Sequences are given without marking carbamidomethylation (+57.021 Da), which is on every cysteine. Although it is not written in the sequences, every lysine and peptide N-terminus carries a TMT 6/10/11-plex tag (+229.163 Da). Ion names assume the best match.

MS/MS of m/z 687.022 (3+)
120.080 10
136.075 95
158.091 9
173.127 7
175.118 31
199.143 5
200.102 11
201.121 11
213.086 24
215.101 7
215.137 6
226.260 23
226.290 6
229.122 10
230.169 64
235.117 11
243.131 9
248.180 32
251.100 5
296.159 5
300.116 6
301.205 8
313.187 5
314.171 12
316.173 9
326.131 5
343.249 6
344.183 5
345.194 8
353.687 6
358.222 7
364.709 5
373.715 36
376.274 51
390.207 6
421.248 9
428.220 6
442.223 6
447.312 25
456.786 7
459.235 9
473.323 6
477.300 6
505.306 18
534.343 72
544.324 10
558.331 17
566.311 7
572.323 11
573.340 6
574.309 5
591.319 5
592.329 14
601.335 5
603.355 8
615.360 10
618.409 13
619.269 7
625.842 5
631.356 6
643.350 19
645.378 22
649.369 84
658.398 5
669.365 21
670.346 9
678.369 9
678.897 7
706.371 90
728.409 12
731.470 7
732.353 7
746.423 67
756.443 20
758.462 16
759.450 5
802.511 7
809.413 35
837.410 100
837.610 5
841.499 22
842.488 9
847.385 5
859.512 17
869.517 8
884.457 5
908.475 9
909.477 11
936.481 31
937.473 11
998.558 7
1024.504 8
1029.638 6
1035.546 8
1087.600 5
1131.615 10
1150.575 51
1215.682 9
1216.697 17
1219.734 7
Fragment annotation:
376.274: y1
447.312: y2
534.343: y3
649.369: y4
746.423: y5
373.715: y5++
909.477: y6
1024.504: y7
301.205: b1
592.329: b4
706.371: b6
837.410: b7
936.481: b8
1035.546: b9
1150.575: b10
631.356: y4-H2O
728.409: y5-H2O
364.709: y5-H2O++
477.300: a3
809.413: a7
199.143: int VV
213.086: int PN[Deamidated]
215.101: int VD
300.116: int PN[Deamidated]S
314.171: int VVD
120.080: Imm-F
136.075: Imm-Y
230.169: intact tag
Rank 1: AGFSGGMVVDYPN[Deamidated]SAK
Est. probability: 99%
Close rivals: none close
Molecular formula: C86[13C]8H145N19[15N]2O28S; Backbone bonds with an ion: 12 of 15; Species: Homo sapiens

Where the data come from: Organism of origin: Homo sapiens. Conditions of this sample: strain: SaOS-2; material: osteosarcoma cells; tmt mix: MST4 overexpression and empty vector control, three replicates each. The proteins had been digested by trypsin. Instrument: Orbitrap Fusion (fragmentation by HCD).